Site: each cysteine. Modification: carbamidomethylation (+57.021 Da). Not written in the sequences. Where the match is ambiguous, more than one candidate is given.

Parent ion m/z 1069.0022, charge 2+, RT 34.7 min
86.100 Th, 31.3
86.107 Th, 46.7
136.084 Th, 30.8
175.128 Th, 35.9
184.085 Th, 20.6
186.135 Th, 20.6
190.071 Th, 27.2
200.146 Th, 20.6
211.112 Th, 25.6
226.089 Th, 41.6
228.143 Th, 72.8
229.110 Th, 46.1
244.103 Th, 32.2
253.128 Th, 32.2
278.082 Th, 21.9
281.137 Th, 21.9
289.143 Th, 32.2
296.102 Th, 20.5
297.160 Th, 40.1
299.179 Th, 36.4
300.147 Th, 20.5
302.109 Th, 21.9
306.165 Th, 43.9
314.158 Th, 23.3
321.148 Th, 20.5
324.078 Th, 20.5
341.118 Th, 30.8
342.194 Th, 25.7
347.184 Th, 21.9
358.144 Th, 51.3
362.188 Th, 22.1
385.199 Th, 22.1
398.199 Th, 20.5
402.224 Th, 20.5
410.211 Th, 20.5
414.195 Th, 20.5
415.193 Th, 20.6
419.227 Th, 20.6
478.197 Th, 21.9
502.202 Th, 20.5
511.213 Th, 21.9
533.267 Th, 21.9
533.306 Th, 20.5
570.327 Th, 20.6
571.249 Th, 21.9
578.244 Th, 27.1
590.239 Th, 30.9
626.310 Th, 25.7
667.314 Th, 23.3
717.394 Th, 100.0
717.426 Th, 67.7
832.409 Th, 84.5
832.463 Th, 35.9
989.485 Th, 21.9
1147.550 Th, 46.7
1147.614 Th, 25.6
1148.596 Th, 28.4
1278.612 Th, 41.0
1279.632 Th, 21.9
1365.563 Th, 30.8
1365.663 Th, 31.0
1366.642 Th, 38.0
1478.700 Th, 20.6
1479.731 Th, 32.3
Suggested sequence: INNESTLSMSIDDAINLMR - 99%
Elemental formula: C87H149N25O33S2
Monoisotopic mass: 2136.0191 Da
Mass error: -13.7 ppm
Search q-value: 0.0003
Order not shown by the fragments: I1-N2, N3-T6, S10-D12, A14-I15, M18-R19
Ion assignments: y2 at 306.165 | y3 at 419.227 | y4 at 533.306 | y6 at 717.394 | y7 at 832.409 | y10 at 1147.550 | y11 at 1278.612 | y12 at 1365.663 | y13 at 1478.700 | b2 at 228.143 | y2-17 at 289.143 | y3-17 at 402.224 | b2-17 at 211.112 | a2 at 200.146 | int. DAI at 300.147 | int. DAIN at 414.195 | y11 iso1 at 1279.632

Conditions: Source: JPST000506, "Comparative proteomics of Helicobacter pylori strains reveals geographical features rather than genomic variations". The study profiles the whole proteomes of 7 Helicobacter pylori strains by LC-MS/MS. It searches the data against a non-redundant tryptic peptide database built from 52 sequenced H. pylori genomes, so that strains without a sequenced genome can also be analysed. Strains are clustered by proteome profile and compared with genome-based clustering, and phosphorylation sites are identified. The enzyme used for digestion was trypsin.